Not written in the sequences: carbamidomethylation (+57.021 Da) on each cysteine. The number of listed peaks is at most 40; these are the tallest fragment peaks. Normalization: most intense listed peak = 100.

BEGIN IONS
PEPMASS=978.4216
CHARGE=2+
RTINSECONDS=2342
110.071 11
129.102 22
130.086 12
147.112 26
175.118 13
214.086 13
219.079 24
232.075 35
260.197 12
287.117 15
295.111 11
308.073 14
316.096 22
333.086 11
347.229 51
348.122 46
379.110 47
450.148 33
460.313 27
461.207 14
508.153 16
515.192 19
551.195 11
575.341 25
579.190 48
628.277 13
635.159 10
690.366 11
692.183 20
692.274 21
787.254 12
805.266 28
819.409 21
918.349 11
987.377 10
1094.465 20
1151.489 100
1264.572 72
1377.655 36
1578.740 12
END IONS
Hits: {"ACM[Oxidation]AEIIGCDEDDISIK": "99%"}
Molecular formula: C78H130N20O32S3
Matched intensity: 81%
Cleavages seen: 14 of 16
Order taken from the database: A1-C2, C9-D10
Peaks accounted for: {"y10": 1151.489, "y11": 1264.572, "y3": 347.229, "b5": 579.190, "b3": 379.110, "int M[Oxidation]AE": 348.122, "y12": 1377.655, "b2": 232.075, "b4": 450.148, "y4": 460.313, "y1": 147.112, "y5": 575.341, "int M[Oxidation]A": 219.079, "y1-H2O": 129.102, "y7": 819.409, "b6": 692.274, "y9": 1094.465, "b5-CH4SO": 515.192, "int CM[Oxidation]AE": 508.153, "int CM[Oxidation]": 308.073, "int M[Oxidation]AEI": 461.207, "b6-CH4SO": 628.277, "y1-NH3": 130.086, "y2": 260.197, "a5": 551.195, "y6": 690.366, "int GCD": 333.086}

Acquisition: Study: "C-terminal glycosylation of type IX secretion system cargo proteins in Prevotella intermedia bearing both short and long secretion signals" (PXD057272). The sample comes from Prevotella intermedia ATCC 25611 = DSM 20706. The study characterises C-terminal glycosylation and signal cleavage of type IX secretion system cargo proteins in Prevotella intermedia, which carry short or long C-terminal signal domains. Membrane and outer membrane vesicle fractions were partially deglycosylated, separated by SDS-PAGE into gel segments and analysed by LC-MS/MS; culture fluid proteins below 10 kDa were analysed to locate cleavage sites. Sample conditions: strain: ATCC 25611; medium: brain-heart infusion and tryptic soy broth with hemin, vitamin K and cysteine; time: 24 h growth. The protein sample was treated with trypsin for digestion. Mass spectrometer used: Orbitrap Fusion Lumos.